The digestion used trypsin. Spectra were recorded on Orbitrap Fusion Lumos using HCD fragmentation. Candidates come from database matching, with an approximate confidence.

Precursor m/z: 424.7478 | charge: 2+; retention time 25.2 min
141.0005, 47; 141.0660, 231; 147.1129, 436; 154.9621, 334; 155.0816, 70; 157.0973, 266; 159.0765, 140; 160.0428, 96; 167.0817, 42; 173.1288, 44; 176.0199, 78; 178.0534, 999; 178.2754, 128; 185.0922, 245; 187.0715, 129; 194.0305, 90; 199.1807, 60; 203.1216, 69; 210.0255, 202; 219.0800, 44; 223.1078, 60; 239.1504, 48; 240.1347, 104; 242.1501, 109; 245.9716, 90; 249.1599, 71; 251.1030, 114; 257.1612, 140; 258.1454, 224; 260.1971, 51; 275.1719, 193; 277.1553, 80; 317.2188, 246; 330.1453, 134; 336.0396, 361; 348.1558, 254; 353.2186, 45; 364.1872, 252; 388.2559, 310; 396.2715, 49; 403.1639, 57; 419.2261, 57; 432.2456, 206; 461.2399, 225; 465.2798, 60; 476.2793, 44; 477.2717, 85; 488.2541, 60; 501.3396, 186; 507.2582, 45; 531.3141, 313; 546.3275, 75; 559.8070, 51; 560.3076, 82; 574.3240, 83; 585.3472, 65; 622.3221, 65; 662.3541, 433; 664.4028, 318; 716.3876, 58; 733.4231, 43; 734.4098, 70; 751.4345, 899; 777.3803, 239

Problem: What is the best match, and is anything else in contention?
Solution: PSYILQK, 0.99

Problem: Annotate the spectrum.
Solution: y1 = 147.1129, a2 = 157.0973, b2-H2O = 167.0817, b2 = 185.0922, y2-H2O = 257.1612, y2-NH3 = 258.1454, y2 = 275.1719, b3-H2O = 330.1453, b3 = 348.1558, SYI internal = 364.1872, y3 = 388.2559, b4 = 461.2399, SYIL internal = 477.2717, y4 = 501.3396, a5 = 546.3275, b5 = 574.3240, y5 = 664.4028, y6-H2O = 733.4231, y6-NH3 = 734.4098, y6 = 751.4345